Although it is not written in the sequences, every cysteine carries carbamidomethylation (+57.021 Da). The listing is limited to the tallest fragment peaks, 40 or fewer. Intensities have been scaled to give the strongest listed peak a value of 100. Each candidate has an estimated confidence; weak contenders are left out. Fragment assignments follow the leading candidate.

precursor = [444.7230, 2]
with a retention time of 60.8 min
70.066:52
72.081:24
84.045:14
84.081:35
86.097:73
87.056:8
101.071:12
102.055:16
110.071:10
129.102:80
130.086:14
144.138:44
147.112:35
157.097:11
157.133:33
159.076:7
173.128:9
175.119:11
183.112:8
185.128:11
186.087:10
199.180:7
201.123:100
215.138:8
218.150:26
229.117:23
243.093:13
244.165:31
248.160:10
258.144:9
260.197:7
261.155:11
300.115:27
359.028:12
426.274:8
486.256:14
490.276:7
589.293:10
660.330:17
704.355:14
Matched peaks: {"147.11": "y(1) +K", "261.16": "y(2) +N", "589.29": "y(5) +AEQ", "660.33": "y(6) +A", "229.12": "b(2) +DL", "129.10": "y(1)-H2O", "130.09": "y(1)-NH3", "201.12": "a(2)", "84.05": "imm. E-H2O", "84.08": "imm. K-NH3", "86.10": "imm. L/I", "87.06": "imm. N", "101.07": "imm. Q", "102.06": "imm. E"}
What it could be:
1. DLAAEQNK - 0.99
Monoisotopic mass: 887.4349 Da | Backbone bonds with an ion: 4 of 7 | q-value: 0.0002 | Source protein: Cytoplasmic dynein 1 heavy chain 1 (dync1h1, Q2LEK1) | Protein positions: 4056-4063 | Stretches of unproven order: D1-L2, A4-Q6

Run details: Sampled organism(s): Danio rerio. Proteomics of whole brain homogenates from zebrafish larvae carrying the gabra1 sa43718 nonsense allele compared with wildtype siblings. Pools of nine brains per genotype with two biological replicates were analysed to find proteins with abnormal expression after loss of gabra1 function. Proteolysis: trypsin. Acquisition instrument: Q Exactive.